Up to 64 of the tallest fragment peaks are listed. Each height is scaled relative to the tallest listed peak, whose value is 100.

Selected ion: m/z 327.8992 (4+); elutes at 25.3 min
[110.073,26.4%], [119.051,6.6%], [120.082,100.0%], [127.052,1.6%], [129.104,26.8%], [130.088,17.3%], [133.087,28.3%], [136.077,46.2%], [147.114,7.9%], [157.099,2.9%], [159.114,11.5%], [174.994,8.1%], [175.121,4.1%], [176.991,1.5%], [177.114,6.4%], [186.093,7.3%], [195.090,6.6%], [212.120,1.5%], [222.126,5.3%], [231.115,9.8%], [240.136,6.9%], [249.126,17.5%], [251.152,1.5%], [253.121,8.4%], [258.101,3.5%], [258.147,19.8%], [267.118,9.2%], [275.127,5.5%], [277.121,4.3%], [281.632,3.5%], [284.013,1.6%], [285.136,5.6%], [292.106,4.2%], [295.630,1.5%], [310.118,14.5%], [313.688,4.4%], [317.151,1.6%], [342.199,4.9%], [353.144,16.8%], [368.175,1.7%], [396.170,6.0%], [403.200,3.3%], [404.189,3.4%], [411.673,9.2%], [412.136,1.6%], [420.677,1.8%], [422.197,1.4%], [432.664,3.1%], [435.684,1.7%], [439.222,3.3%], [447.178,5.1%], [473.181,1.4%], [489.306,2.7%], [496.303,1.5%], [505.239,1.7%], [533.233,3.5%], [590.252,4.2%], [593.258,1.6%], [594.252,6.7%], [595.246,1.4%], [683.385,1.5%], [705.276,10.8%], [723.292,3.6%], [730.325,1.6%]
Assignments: [(147.11, "y1"), (439.22, "y3"), (277.12, "b2"), (435.68, "b7++"), (129.10, "y1-H2O"), (130.09, "y1-NH3"), (258.15, "y2-H2O"), (422.20, "y3-NH3"), (593.26, "y5-H2O"), (594.25, "y5-NH3"), (730.33, "y6-H2O"), (249.13, "a2"), (195.09, "int. HG"), (275.13, "int. HH"), (285.14, "int. FH"), (473.18, "int. HGDY"), (110.07, "Imm-H"), (120.08, "Imm-F"), (136.08, "Imm-Y")]
First choice: FEFHHGDYEK [85%]
Taxon: Homo sapiens
Precursor neutral mass: 1307.568 Da

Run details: The sample comes from Homo sapiens. The protease here was trypsin. Fragmentation = HCD.